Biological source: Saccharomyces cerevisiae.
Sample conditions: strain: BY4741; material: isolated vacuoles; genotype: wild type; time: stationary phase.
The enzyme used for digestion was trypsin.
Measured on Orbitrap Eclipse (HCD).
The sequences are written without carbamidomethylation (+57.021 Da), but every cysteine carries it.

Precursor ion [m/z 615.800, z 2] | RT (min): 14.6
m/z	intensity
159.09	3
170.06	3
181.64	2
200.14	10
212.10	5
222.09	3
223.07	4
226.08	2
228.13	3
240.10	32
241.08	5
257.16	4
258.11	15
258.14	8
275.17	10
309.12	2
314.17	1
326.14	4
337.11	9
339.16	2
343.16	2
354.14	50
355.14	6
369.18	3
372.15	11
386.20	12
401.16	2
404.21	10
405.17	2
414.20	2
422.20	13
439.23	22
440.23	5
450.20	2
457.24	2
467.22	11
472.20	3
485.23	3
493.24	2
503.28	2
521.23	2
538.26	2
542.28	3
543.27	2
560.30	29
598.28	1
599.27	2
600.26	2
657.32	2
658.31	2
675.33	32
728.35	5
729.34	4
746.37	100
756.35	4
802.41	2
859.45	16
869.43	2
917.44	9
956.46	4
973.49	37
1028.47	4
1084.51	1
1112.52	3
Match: EQNIADGVEQK
Assignment confidence: 0.99
Modifications: none
Chemical formula: C50H83N15O21
Monoisotopic mass: 1229.5888 Da
Protein match: Protein ZEO1 (ZEO1, Q08245)
Observed mass: 1229.585 Da
Termini: one end was not made by the enzyme
Stretches of unproven order: E1-Q2, Q10-K11
Identified fragments: internal NI-CO 200.14; internal NI 228.13; b2-H2O 240.10; b2-NH3 241.08; y2-H2O 257.16; b2 258.11; y2-NH3 258.14; y2 275.17; internal ADGV 343.16; b3-H2O 354.14; b3 372.15; y3-H2O 386.20; internal DGVE 401.16; y3 404.21; internal NIAD 414.20; a4 457.24; b4-H2O 467.22; b4 485.23; y4 503.28; b5-H2O 538.26; y5-NH3 543.27; y5 560.30; y6-H2O 657.32; y6-NH3 658.31; y6 675.33; y7-H2O 728.35; y7-NH3 729.34; y7 746.37; y8 859.45; y9-NH3 956.46; y9 973.49